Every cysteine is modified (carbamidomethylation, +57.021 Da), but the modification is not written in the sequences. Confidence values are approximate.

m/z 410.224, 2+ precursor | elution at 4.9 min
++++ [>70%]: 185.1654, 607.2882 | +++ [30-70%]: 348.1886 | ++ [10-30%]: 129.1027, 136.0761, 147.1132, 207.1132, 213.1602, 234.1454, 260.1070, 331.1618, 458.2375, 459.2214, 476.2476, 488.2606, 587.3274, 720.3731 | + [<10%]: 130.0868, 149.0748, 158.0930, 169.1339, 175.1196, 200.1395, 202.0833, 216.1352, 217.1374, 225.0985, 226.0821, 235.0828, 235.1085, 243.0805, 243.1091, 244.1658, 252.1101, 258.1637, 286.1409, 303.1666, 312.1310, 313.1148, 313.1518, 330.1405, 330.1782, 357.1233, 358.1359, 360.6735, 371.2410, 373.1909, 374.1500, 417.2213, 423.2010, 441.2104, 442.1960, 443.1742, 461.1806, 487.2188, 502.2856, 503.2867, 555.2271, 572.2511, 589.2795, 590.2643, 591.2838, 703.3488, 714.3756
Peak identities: 147.1132 -> y(1); 234.1454 -> y(2); 348.1886 -> y(3); 476.2476 -> y(4); 607.2882 -> y(5); 720.3731 -> y(6); 213.1602 -> b(2); 129.1027 -> y(1)-18; 130.0868 -> y(1)-17; 216.1352 -> y(2)-18; 330.1782 -> y(3)-18; 331.1618 -> y(3)-17; 458.2375 -> y(4)-18; 459.2214 -> y(4)-17; 589.2795 -> y(5)-18; 590.2643 -> y(5)-17; 703.3488 -> y(6)-17; 185.1654 -> a(2); 202.0833 -> internal NS; 243.1091 -> internal QN; 260.1070 -> internal MQ; 312.1310 -> internal QNS-18; 330.1405 -> internal QNS; 373.1909 -> internal IMQ; 374.1500 -> internal MQN; 461.1806 -> internal MQNS
Leading candidate: VIMQNSK (confident, 99%)
Mods: none | Elemental formula: C34H62N10O11S | Intensity explained: 70% | Bonds covered: 6 of 6 | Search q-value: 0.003 | Measured neutral mass: 818.433 Da

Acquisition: Conditions of this sample: organism: Clostridium kluyveri-dominated enrichment culture; material: cell pellet; medium: mineral medium. The digestion used trypsin. Spectra were acquired by HCD fragmentation; the instrument was Q Exactive.